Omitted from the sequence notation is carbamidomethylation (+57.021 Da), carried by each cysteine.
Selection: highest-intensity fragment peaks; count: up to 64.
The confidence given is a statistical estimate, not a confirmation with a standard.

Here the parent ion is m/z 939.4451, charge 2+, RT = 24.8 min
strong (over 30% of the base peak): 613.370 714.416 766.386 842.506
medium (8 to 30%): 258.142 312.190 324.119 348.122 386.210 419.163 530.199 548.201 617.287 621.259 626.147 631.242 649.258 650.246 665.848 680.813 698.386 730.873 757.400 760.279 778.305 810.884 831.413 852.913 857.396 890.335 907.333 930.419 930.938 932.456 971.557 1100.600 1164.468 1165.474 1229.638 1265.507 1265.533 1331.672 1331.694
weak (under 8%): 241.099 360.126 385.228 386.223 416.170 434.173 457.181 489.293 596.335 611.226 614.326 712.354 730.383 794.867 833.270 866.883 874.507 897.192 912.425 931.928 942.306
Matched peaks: y_5 at 613.37, y_6 at 714.42, y_7 at 842.51, y_8 at 971.56, y_9 at 1100.60, y_10 at 1229.64, y_11++ at 665.85, y_14++ at 831.41, b_3 at 348.12, b_4 at 419.16, b_5 at 548.20, b_6 at 649.26, b_7 at 778.31, b_8 at 907.33, b_10 at 1164.47, b_11 at 1265.51, y_2-NH3 at 258.14, y_3-NH3 at 386.21, y_5-NH3 at 596.34, b_5-H2O at 530.20, b_6-H2O at 631.24, b_7-H2O at 760.28, b_15-H2O++ at 857.40, a_6 at 621.26, prec-NH3++ at 930.94, internal-TPL at 312.19
Interpretation: SEMAETEEEKTPLQQK
Estimated probability: 99%
Molecular formula: C77H128N20O32S; Intensity explained: 56%; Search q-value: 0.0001; Order not shown by the fragments: S1-E2, P12-K16

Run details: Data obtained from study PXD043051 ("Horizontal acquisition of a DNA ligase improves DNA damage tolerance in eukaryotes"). Organism: Adineta vaga. The enzyme used for digestion was trypsin. Spectra were acquired on timsTOF Pro.